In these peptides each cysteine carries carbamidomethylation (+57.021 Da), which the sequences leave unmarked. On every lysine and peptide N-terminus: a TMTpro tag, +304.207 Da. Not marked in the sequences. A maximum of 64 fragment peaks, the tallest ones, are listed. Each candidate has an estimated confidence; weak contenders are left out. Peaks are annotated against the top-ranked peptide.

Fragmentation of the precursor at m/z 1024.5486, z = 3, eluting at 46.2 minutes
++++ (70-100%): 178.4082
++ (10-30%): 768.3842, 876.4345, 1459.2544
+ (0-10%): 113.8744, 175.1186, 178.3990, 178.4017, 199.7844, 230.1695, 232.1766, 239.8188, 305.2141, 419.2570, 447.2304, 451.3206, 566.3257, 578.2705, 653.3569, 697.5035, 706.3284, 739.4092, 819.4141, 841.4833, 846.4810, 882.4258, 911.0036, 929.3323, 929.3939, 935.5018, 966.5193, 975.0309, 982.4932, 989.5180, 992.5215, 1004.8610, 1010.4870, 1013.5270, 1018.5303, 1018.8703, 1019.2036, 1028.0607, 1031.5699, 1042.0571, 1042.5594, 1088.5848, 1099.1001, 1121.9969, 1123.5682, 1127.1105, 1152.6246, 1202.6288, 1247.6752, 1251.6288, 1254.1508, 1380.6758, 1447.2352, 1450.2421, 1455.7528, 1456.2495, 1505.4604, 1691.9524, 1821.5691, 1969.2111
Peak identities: y1 +R 175.1186 | y4 +GTN 447.2304 | y5 +M 578.2705 | y6 +Q 706.3284 | y7 +L 819.4141 | y8 +G 876.4345 | y9 +I 989.5180 | y10 +V 1088.5848 | y11 +N 1202.6288 | y13 +GK 1691.9524 | y13++ 846.4810 | y14++ +E 911.0036 | y15++ +Q 975.0309 | y16++ +L 1031.5699 | y18++ +NQ 1152.6246 | b1 +N 419.2570 | b2 +F 566.3257 | b3 +S 653.3569 | b4 +D 768.3842 | b5 +N 882.4258 | b6 +Q 1010.4870 | b7 +L 1123.5682 | b8 +Q 1251.6288 | b9 +E 1380.6758 | b11++ +GK 935.5018 | b12++ +N 992.5215 | b13++ +V 1042.0571 | b15++ +IG 1127.1105 | b17++ +LQ 1247.6752 | y15-NH3++ 966.5193 | a6 982.4932 | precursor-H2O+++ 1018.5303 | precursor-NH3+++ 1018.8703 | intact tag 305.2141 | precursor-NH3+++ M+1 1019.2036
Possible sequences:
1. NFSDNQLQEGKNVIGLQMGTNR	0.99
Theoretical neutral mass: 3070.6115 Da
Backbone bonds with an ion: 18 of 21
Protein: Transgelin-2 (TAGLN2, P37802)
Residues: 161-182
Observed mass: 3070.624 Da

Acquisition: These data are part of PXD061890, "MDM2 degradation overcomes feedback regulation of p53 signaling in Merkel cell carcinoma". The biological source of the sample is Homo sapiens. Protein digestion was performed with trypsin. Instrument: Orbitrap Fusion Lumos (fragmentation by HCD).